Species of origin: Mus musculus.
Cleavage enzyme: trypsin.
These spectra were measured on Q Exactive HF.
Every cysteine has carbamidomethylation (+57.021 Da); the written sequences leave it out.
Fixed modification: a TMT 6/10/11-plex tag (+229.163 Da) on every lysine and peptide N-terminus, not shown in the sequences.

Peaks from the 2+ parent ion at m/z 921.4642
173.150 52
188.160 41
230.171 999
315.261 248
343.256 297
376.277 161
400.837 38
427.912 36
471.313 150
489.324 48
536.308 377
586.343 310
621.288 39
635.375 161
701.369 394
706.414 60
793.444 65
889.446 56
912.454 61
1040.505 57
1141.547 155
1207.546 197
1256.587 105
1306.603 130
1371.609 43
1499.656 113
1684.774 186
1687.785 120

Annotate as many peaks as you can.
230.17 (tag ion); 701.37 (b4); 536.31 (y2); 586.34 (b3); 343.26 (b1); 315.26 (a1); 1207.55 (b9); 376.28 (y1); 635.38 (y3); 1141.55 (y8); 471.31 (b2); 1306.60 (b10); 1499.66 (y11); 1256.59 (y9); 793.44 (y5); 912.45 (precursor-H2O++); 706.41 (y4); 1040.51 (y7); 889.45 (b6); 1371.61 (y10)

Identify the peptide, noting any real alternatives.
LQDDTSCSAVCK
Confidence in the match: 0.99

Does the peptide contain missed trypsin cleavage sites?
None.

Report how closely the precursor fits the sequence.
m/z calculated: 921.4605. Resulting error: +4.0 ppm.

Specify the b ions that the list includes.
b1, b2, b3, b4, b6, b9 and b10.